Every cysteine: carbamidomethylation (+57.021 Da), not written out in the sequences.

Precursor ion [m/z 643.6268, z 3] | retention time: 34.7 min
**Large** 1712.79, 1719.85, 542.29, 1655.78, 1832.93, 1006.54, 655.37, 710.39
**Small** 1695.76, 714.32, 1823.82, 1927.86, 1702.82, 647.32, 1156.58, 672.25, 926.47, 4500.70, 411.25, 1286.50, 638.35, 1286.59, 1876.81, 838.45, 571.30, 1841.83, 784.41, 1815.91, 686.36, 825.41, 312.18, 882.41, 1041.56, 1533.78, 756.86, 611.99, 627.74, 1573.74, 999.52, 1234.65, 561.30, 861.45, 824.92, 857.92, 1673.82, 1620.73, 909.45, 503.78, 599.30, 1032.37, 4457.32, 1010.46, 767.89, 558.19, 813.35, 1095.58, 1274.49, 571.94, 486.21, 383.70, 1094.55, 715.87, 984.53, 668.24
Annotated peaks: 312.18 [y2] | 411.25 [y3] | 542.29 [y4] | 655.37 [y5] | 784.41 [y6] | 984.53 [y8] | 1041.56 [y9] | 1156.58 [y10] | 647.32 [y11(2+)] | 1655.78 [y15] | 1712.79 [y16] | 1841.83 [y17] | 1032.37 [b11] | 1274.49 [b13] | 383.70 [y6-H2O(2+)] | 1695.76 [y16-NH3] | 1823.82 [y17-H2O]
Possible identities: {"SEGGSSMHDGSIELMVHR": "99%"}
Modifications: none
Formula: C77H125N25O29S2
Calculated monoisotopic mass: 1927.8516 Da
Matched intensity: 41%
Observed mass: 1927.859 Da

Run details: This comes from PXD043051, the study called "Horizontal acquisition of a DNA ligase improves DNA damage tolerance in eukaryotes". The sample was prepared from Adineta vaga. The enzyme used for digestion was trypsin. Data were collected on timsTOF Pro.